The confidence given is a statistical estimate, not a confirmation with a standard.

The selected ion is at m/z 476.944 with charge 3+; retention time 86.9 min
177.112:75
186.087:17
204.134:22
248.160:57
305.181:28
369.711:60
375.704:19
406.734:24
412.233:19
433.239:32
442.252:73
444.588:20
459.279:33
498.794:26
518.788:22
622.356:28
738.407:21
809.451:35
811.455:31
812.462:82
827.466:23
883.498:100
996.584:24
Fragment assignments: 248.16 (y2) | 433.24 (y4) | 622.36 (y11++) | 812.46 (b6) | 406.73 (b6++) | 883.50 (b7) | 442.25 (b7++) | 996.58 (b8) | 498.79 (b8++) | 186.09 (int. NA)
First choice: [Carbamidomethyl]-KLRLEDAINATK
Est. probability: 0.15
Could also be: [Carbamidomethyl]-KLRIEDALNATK, probability 0.15; K[Carbamidomethyl]LRLEDAINATK, probability 0.10
Precursor neutral mass: 1427.810 Da

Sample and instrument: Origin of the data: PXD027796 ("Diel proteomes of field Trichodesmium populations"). The sample: organism: Trichodesmium; material: colonies of mixed morphology; setting: open ocean surface, subtropical Atlantic; extract: SDS protein extract, tryptic digest. Digestion protease: trypsin. MS instrument: Q Exactive HF.